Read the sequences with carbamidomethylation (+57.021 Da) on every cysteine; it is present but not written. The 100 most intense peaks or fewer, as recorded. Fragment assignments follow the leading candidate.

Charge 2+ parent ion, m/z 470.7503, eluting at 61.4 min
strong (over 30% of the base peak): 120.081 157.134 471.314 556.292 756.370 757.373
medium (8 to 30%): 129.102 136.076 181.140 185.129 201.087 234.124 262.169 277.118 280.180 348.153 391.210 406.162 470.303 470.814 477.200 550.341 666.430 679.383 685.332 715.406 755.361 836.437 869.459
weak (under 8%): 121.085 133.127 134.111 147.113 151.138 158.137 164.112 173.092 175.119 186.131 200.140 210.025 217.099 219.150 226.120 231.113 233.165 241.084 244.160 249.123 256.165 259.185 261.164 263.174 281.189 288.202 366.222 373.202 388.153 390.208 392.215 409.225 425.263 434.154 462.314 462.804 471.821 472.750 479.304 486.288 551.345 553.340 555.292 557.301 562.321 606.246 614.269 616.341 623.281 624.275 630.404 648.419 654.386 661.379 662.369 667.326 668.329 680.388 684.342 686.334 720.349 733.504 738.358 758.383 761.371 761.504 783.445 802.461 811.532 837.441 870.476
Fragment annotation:
ion	m/z
y1 +K[Label:2H(4)]	151.138
y2 +E	280.180
y3 +E	409.225
y4 +F	556.292
y5 +E	685.332
y6 +A	756.370
y7 +L	869.459
b2 +AL	185.129
b3 +A	256.165
y1-H2O	133.127
y1-NH3	134.111
y2-H2O	262.169
y3-H2O	391.210
y5-H2O	667.326
y6-H2O	738.358
a2	157.134
AE-CO internal	173.092
AE internal	201.087
EF-CO internal	249.123
EF internal	277.118
AEF internal	348.153
EFE-H2O internal	388.153
EFE internal	406.162
AEFE internal	477.200
immonium F	120.081
immonium F isotope	121.085
a2 isotope	158.137
b2 isotope	186.131
y2-H2O isotope	263.174
y3-H2O isotope	392.215
y5-H2O isotope	668.329
y5 isotope	686.334
y6 isotope	757.373
y6 2nd isotope	758.383
Suggested sequence: ALAEFEEK[Label:2H(4)], 99%
Calculated mass: 939.4851 Da
Error: +1.0 ppm
Share of listed intensity explained: 56%
Bond coverage: 7 of 7
Observed mass: 939.486 Da
Residues the ladder does not order: none

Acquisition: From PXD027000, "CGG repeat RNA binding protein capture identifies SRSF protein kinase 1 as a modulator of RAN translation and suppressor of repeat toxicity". This sample is of Homo sapiens origin. The study captures proteins bound to CGG repeat RNA inside cells to find regulators of repeat-associated non-AUG (RAN) translation in FXTAS. HEK293T cells were SILAC-labelled, with light cells expressing a PP7-tagged AUG-nLuc control RNA, medium cells a CGG100 repeat RNA and heavy cells a GGGGCC70 repeat RNA. Tagged RNAs were pulled down via FLAG-tagged PP7 coat protein under basal conditions or after thapsigargin-induced stress, in two independent experiments. Conditions of this sample: strain: HEK293T; material: cells; extract: FLAG pull-down of PP7-tagged RNA. For digestion, trypsin was used. Mass spectrometer Orbitrap Fusion, fragmentation HCD.